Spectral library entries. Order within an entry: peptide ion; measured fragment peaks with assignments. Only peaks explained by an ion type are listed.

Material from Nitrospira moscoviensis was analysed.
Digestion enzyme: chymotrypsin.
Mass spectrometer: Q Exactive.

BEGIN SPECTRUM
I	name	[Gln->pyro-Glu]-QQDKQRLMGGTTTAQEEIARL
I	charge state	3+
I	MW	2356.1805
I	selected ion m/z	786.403
mass/charge & norm. int. & annotation \\
173.092 & 8 & TA internal \\
175.108 & 7 & TT-CO internal \\
185.092 & 18 & TT-H2O internal \\
200.103 & 21 & AQ internal \\
203.103 & 9 & TT internal \\
212.103 & 13 & a2 \\
240.098 & 25 & b2 \\
244.129 & 9 & DK internal \\
288.203 & 14 & y2 \\
355.125 & 10 & b3 \\
359.241 & 38 & y3 \\
384.192 & 20 & b6(2+) \\
420.733 & 17 & y7-H2O(2+) \\
440.738 & 9 & b7(2+) \\
472.326 & 38 & y4 \\
483.227 & 7 & b4 \\
601.369 & 64 & y5 \\
604.799 & 13 & b11-H2O(2+) \\
611.287 & 7 & b5 \\
655.320 & 12 & b12-H2O(2+) \\
705.840 & 11 & b13-H2O(2+) \\
712.404 & 10 & y6-H2O \\
730.411 & 99 & y6 \\
750.364 & 7 & b14(2+) \\
767.382 & 15 & b6 \\
840.462 & 18 & y7-H2O \\
841.445 & 34 & y7-NH3 \\
858.469 & 99 & y7 \\
873.957 & 8 & y16(2+) \\
880.467 & 11 & b7 \\
929.505 & 100 & y8 \\
937.995 & 13 & y17(2+) \\
1011.501 & 19 & b8 \\
1013.531 & 10 & y9-NH3 \\
1030.555 & 63 & y9 \\
1068.529 & 8 & b9 \\
1125.555 & 14 & b10 \\
1131.602 & 31 & y10 \\
1198.596 & 7 & a11 \\
1208.580 & 8 & b11-H2O \\
1226.598 & 8 & b11 \\
1346.691 & 20 & y13 \\
END SPECTRUM
Assignment confidence: confident

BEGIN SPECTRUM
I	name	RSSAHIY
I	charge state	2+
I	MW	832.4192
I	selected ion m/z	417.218
mass/charge & norm. int. & annotation \\
86.097 & 100 & imm. L/I \\
110.072 & 59 & imm. H \\
136.076 & 5 & imm. Y \\
182.082 & 6 & y1 \\
270.138 & 34 & b5(2+) \\
295.165 & 4 & y2 \\
326.680 & 1 & b6(2+) \\
331.174 & 1 & b3 \\
374.216 & 7 & a4 \\
385.183 & 1 & b4-NH3 \\
402.210 & 37 & b4 \\
511.275 & 12 & a5 \\
522.242 & 2 & b5-NH3 \\
539.270 & 42 & b5 \\
END SPECTRUM
Assignment confidence: confident

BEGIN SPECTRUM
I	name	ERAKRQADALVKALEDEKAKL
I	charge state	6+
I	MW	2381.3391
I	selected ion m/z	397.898
mass/charge & norm. int. & annotation \\
185.129 & 30 & AL internal \\
185.166 & 11 & LV-CO internal \\
200.140 & 37 & AK internal \\
213.160 & 15 & LV internal \\
215.139 & 17 & LE-CO internal \\
221.655 & 9 & y4-NH3(2+) \\
227.067 & 8 & ED-H2O internal \\
228.170 & 9 & VK internal \\
243.134 & 11 & LE internal \\
245.076 & 8 & ED internal \\
260.198 & 21 & y2 \\
269.126 & 14 & b2-NH3 \\
285.685 & 61 & y5-H2O(2+) \\
311.173 & 17 & EKA-H2O internal \\
313.224 & 7 & y3-H2O \\
329.184 & 11 & EKA internal \\
331.236 & 23 & y3 \\
385.227 & 11 & b6(2+) \\
442.265 & 10 & KALE internal \\
444.211 & 11 & DEKA internal \\
457.280 & 25 & EKAK internal \\
459.332 & 11 & y4 \\
469.253 & 31 & b8-H2O(2+) \\
478.258 & 100 & b8(2+) \\
499.784 & 14 & y9-H2O(2+) \\
504.774 & 18 & b9-H2O(2+) \\
513.776 & 64 & b9(2+) \\
561.317 & 16 & b10-H2O(2+) \\
561.812 & 8 & b10-NH3(2+) \\
570.317 & 41 & b10(2+) \\
611.346 & 9 & b11-NH3(2+) \\
619.854 & 27 & b11(2+) \\
703.405 & 9 & y6 \\
814.445 & 8 & y7-H2O \\
832.446 & 12 & y7 \\
END SPECTRUM
Assignment confidence: confident

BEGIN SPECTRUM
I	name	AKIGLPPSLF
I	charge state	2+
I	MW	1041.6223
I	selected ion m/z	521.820
mass/charge & norm. int. & annotation \\
84.082 & 41 & imm. K-NH3 \\
86.097 & 100 & imm. L/I \\
120.081 & 41 & imm. F \\
143.118 & 4 & IG-CO internal \\
166.087 & 32 & y1 \\
167.092 & 3 & y1+i \\
171.113 & 3 & IG internal \\
173.129 & 4 & SL-CO internal \\
183.113 & 3 & b2-NH3 \\
200.140 & 5 & b2 \\
201.124 & 4 & SL internal \\
264.134 & 4 & PPS-H2O internal \\
279.171 & 3 & y2 \\
282.146 & 4 & PPS internal \\
370.245 & 2 & b4 \\
395.229 & 5 & LPPS internal \\
412.291 & 4 & KIGL internal \\
455.333 & 2 & a5 \\
463.257 & 2 & y4 \\
483.331 & 7 & b5 \\
560.309 & 16 & y5 \\
746.456 & 4 & b8-H2O \\
764.462 & 4 & b8 \\
END SPECTRUM
Assignment confidence: confident

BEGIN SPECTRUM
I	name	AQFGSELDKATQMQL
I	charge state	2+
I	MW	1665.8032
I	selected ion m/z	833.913
mass/charge & norm. int. & annotation \\
120.081 & 35 & imm. F \\
132.102 & 7 & y1 \\
172.108 & 9 & a2 \\
183.077 & 50 & b2-NH3 \\
200.103 & 100 & b2 \\
205.098 & 9 & FG internal \\
212.103 & 8 & TQ-H2O internal \\
230.114 & 11 & TQ internal \\
242.150 & 44 & y2-H2O \\
243.134 & 35 & y2-NH3 \\
244.131 & 7 & DK internal \\
260.107 & 22 & QM internal \\
260.161 & 12 & y2 \\
347.172 & 9 & b3 \\
361.154 & 6 & TQM internal \\
374.177 & 6 & y3-NH3 \\
391.203 & 6 & y3 \\
421.174 & 5 & FGSE internal \\
819.440 & 5 & y7 \\
934.468 & 6 & y8 \\
1130.556 & 5 & b11-H2O \\
1276.624 & 5 & b12 \\
1320.636 & 6 & y12 \\
1467.712 & 6 & y13 \\
END SPECTRUM
Assignment confidence: confident